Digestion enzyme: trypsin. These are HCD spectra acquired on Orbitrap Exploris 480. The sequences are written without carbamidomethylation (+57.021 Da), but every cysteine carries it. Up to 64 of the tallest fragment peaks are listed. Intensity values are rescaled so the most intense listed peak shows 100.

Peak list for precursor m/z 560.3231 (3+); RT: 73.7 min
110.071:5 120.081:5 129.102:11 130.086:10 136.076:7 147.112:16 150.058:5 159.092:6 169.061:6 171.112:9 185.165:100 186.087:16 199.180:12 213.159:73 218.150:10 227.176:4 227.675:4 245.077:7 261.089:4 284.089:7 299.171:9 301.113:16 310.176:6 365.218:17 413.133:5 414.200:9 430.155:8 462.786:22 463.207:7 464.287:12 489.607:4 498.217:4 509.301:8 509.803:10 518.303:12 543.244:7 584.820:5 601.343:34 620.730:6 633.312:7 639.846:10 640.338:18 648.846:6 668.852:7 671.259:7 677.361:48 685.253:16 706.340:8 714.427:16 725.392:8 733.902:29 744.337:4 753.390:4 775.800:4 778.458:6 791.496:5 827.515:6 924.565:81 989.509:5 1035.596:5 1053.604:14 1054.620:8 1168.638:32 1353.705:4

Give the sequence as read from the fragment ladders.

Taking the precursor at m/z 560.3231 with its charge of 3+, we get a neutral mass of 1677.947 Da.

Beginning at water plus a proton (19.018), read the y ions from the C-terminus:
y1 147.112: +128.094 = K
y2 218.150: +71.038 = A
y3 365.218: +147.068 = F
y4 464.287: +99.069 = V
y5 601.343: +137.056 = H
y6 714.427: +113.084 = L/I
y7 827.515: +113.088 = L/I
y8 924.565: +97.050 = P
y9 1053.604: +129.039 = E
y10 1168.638: +115.034 = D
y12 1353.705: +185.067 = a mass that would fit A + N, or G + Q
Interval from the last y ion to the full peptide (MH+): 325.25 = a gap that this step does not resolve

These steps get as far as [325.25 Da][185.067 Da]DEPLLHVFAK, leaving the gaps open. L = Leu or Ile.

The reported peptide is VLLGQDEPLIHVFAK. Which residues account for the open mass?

325.25 = VLL (calculated 325.237)
185.067 = GQ (calculated 185.080)
The peptide's calculated mass is 1677.945 Da.

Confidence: confident, 99%
Ions assigned:
110.071,H immonium
120.081,F immonium
129.102,y1-H2O
130.086,y1-NH3
147.112,y1
171.112,internal LG
185.165,a2
186.087,internal GQ
199.180,internal LL-CO
213.159,b2
218.150,y2
227.176,internal LL
245.077,internal DE
299.171,internal LGQ
301.113,internal GQD
365.218,y3
414.200,internal LGQD
430.155,internal GQDE
462.786,y8(2+)
464.287,y4
489.607,y13(3+)
518.303,y9-H2O(2+)
584.820,y10(2+)
601.343,y5
639.846,y11-H2O(2+)
640.338,y11-NH3(2+)
648.846,y11(2+)
668.852,y12-NH3(2+)
677.361,y12(2+)
714.427,y6
725.392,y13-NH3(2+)
733.902,y13(2+)
827.515,y7
924.565,y8
1035.596,y9-H2O
1053.604,y9
1168.638,y10
1353.705,y12